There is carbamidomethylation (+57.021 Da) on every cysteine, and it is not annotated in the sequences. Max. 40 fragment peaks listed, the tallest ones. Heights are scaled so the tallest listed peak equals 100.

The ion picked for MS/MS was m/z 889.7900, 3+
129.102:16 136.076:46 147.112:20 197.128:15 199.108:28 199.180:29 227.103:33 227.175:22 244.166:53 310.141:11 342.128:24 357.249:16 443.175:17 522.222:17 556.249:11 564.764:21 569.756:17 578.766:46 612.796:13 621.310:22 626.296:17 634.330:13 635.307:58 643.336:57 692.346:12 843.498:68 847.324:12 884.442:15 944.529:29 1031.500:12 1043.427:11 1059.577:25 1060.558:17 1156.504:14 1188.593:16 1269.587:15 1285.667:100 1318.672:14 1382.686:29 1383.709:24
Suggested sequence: GGDGPM[Oxidation]CRPVILLPEDTPPFLELK 0.90
Elemental formula: C119H191N29O36S2
Share of listed intensity explained: 74%
Backbone bonds with an ion: 10 of 23
Protein: DNA mismatch repair protein Msh6 (MSH6, P52701)
Residues: 1069-1092
Species: Homo sapiens
Measured neutral mass: 2666.348 Da
Order not fixed by the main ion series: G1-R8, P9-V10, P18-L23
Marked peaks: y1-H2O 129.10, y1 147.11, internal-PV 197.13, internal-TP 199.11, internal-IL-CO 199.18, internal-PE 227.10, internal-IL 227.18, internal-PED 342.13, internal-PEDT 443.18, b10++ 522.22, b11-H2O++ 569.76, b11++ 578.77, b12-H2O++ 626.30, y11-H2O++ 634.33, b12++ 635.31, y11++ 643.34, y7 843.50, b8 847.32, y8 944.53, b10 1043.43, y9 1059.58, y18-NH3++ 1060.56, b11 1156.50, y10 1188.59, b12 1269.59, y11 1285.67, b13 1382.69

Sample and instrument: In terms of species, the sample is from Homo sapiens. Recorded for this sample: strain: primary erythroid progenitor (CFU-E) cells; material: whole cell lysate; clinical group: healthy donor; treatment: unstimulated, growth factor deprived; method: label-free LC-MS/MS, Q Exactive. Protein cleavage by trypsin. Fragmented using HCD.